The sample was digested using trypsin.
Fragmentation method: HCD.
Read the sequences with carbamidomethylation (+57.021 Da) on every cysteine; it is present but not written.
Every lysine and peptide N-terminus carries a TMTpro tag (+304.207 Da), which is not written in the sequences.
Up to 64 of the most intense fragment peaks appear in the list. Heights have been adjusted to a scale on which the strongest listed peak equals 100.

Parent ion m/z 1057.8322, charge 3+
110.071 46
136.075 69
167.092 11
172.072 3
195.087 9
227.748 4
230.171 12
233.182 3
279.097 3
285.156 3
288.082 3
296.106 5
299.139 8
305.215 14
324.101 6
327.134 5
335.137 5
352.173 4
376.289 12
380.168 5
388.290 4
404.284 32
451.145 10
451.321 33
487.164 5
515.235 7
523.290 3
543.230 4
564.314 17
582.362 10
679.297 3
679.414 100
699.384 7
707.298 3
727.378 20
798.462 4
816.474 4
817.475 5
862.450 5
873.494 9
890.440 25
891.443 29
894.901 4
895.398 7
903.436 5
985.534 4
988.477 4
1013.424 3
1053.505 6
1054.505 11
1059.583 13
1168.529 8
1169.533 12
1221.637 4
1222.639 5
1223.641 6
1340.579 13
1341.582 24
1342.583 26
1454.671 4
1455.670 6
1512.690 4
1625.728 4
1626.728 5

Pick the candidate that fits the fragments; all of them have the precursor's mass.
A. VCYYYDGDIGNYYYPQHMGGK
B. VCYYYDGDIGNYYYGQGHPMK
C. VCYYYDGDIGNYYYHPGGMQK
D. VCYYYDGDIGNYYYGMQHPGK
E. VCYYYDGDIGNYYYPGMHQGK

VCYYYDGDIGNYYYGQGHPMK, listed as B. A count of matched b and y ions gives 9 for A, 13 for B, 9 for C, 9 for D and 9 for E.

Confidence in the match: secure, 99%
Annotated peaks: 451.321 (y1 +K); 582.362 (y2 +M); 679.414 (y3 +P); 816.474 (y4 +H); 873.494 (y5 +G); 1221.637 (y8 +YGQ); 404.284 (b1 +V); 564.314 (b2 +C); 727.378 (b3 +Y); 890.440 (b4 +Y); 1053.505 (b5 +Y); 1168.529 (b6 +D); 1340.579 (b8 +GD); 798.462 (y4-H2O); 376.289 (a1); 699.384 (a3); 862.450 (a4); 167.092 (GH-CO internal); 172.072 (GN internal); 195.087 (GH internal); 279.097 (YD internal); 285.156 (IGN internal); 288.082 (DGD internal); 296.106 (CY-CO internal); 299.139 (YY-CO internal); 324.101 (CY internal); 327.134 (YY internal); 335.137 (GNY internal); 380.168 (GQGH internal); 451.145 (YDGD internal); 487.164 (CYY internal); 110.071 (imm(H)); 136.075 (imm(Y)); 305.215 (tag ion); 1169.533 (b6 iso1); 1222.639 (y8 iso1); 1223.641 (y8 iso2)